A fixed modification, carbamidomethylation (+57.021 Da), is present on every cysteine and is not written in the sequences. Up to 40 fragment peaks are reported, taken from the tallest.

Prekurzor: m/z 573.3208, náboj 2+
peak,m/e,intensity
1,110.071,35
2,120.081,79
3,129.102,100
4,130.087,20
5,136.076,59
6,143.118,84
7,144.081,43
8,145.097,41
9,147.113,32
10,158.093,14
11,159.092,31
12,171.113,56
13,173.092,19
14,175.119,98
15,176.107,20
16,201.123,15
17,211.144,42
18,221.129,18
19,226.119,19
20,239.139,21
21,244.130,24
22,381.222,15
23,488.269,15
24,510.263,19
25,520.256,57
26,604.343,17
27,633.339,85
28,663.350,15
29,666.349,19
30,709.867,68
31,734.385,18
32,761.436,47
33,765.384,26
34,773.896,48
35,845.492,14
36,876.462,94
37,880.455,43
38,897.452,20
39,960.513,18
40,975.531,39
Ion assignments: 175.12 y1; 520.26 y4; 633.34 y5; 761.44 y6; 381.22 y6++; 876.46 y7; 975.53 y8; 488.27 y8++; 171.11 b2; 158.09 y1-NH3; 143.12 a2
Possible peptides:
- GLVDKIMVDR (near certain)
Precursor error: -0.3 ppm; Taxon: Homo sapiens; Neutral mass: 1144.627 Da; Residues whose order the peaks leave open: G1-L2, M7-D9

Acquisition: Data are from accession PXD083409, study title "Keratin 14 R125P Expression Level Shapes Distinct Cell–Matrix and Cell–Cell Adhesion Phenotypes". Organism of origin: Homo sapiens. The peptides result from digestion with trypsin. Spectra from Q Exactive HF.